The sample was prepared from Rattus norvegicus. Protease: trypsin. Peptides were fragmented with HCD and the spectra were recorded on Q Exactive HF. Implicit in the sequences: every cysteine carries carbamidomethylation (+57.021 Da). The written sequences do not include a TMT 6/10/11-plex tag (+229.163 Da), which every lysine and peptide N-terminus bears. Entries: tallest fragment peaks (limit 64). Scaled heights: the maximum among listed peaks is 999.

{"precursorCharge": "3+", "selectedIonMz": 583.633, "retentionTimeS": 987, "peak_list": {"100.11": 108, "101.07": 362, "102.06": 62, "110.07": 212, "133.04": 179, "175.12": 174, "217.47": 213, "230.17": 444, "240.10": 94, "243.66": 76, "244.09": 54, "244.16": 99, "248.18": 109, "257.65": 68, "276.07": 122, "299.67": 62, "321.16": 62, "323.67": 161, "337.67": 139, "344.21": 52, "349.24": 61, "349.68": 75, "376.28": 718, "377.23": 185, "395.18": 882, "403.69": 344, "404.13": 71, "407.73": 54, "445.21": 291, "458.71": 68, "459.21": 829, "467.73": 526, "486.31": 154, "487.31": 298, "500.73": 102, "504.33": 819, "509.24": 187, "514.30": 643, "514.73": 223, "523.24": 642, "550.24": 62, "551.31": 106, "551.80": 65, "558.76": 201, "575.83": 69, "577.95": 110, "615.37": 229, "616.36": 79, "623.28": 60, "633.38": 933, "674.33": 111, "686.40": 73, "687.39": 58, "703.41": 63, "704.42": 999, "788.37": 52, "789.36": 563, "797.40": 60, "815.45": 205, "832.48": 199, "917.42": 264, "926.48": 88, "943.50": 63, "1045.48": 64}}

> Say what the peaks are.
101.07 [immonium Q], 102.06 [immonium E], 110.07 [immonium H], 133.04 [immonium C(cam)], 230.17 [cleaved tag], 244.09 [internal DQ], 244.16 [y2-NH3(2+)], 257.65 [b2(2+)], 276.07 [internal CD], 337.67 [b3(2+)], 349.24 [a1], 376.28 [y1], 377.23 [b1], 395.18 [b4(2+)], 404.13 [internal CDQ], 407.73 [y5-H2O(2+)], 459.21 [b5(2+)], 486.31 [a2], 487.31 [y2-NH3], 504.33 [y2], 514.30 [b2], 514.73 [b6-NH3(2+)], 523.24 [b6(2+)], 550.24 [b7-NH3(2+)], 558.76 [b7(2+)], 577.95 [precursor-NH3(3+)], 615.37 [y3-H2O], 623.28 [b8(2+)], 633.38 [y3], 674.33 [b3], 686.40 [y4-H2O], 687.39 [y4-NH3], 704.42 [y4], 789.36 [b4], 815.45 [y5-NH3], 832.48 [y5], 917.42 [b5], 943.50 [y6-NH3], 1045.48 [b6]

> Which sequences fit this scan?
1) FHCDQQAEQK 99%